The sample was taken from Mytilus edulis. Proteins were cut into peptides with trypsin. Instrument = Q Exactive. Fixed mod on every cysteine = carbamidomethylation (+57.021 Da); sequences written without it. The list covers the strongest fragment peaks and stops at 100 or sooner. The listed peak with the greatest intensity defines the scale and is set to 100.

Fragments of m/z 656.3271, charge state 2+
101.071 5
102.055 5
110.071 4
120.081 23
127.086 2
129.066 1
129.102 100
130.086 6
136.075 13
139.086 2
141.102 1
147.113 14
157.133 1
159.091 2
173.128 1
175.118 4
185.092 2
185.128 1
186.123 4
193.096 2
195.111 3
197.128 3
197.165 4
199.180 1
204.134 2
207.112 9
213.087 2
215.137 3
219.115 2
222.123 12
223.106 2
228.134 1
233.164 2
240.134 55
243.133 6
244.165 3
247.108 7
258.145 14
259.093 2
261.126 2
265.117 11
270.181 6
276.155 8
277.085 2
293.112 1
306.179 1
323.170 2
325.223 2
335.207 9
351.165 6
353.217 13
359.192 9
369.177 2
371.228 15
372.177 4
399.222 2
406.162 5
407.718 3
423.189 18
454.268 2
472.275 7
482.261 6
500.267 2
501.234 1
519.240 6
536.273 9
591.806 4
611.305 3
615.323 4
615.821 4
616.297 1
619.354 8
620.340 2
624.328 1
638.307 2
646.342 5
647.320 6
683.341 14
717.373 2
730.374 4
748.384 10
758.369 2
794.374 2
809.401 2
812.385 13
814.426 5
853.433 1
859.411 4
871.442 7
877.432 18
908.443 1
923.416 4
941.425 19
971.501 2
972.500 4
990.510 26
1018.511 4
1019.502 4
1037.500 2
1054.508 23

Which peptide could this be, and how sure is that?
EKLEEFLM(ox)EK
Match probability: 99%

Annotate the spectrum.
a1 = 102.055, Imm-F = 120.081, y1-H2O = 129.102, y1-NH3 = 130.086, y1 = 147.113, internal-LE-CO = 215.137, b2-H2O = 240.134, internal-LE = 243.133, b2 = 258.145, internal-EE = 259.093, internal-LM(ox) = 261.126, y2 = 276.155, internal-M(ox)E = 277.085, b3-H2O = 353.217, y3-CH4SO = 359.192, b3 = 371.228, internal-LEE = 372.177, y3-NH3 = 406.162, y3 = 423.189, a4 = 472.275, b4-H2O = 482.261, b4 = 500.267, internal-LEEF = 519.240, y4 = 536.273, y9^2 = 591.806, b5-H2O = 611.305, precursor-CH4SO^2 = 624.328, precursor-H2O^2 = 647.320, y5 = 683.341, y6-CH4SO = 748.384, b6-H2O = 758.369, y6-H2O = 794.374, y6 = 812.385, y7-CH4SO = 877.432, y7-H2O = 923.416, y7 = 941.425, b8-CH4SO = 972.500, y8-CH4SO = 990.510, y8 = 1054.508

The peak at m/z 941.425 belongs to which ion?
What appears at m/z 941.425 is y7, namely the last 7 residues (EEFLMEK), charge 1+.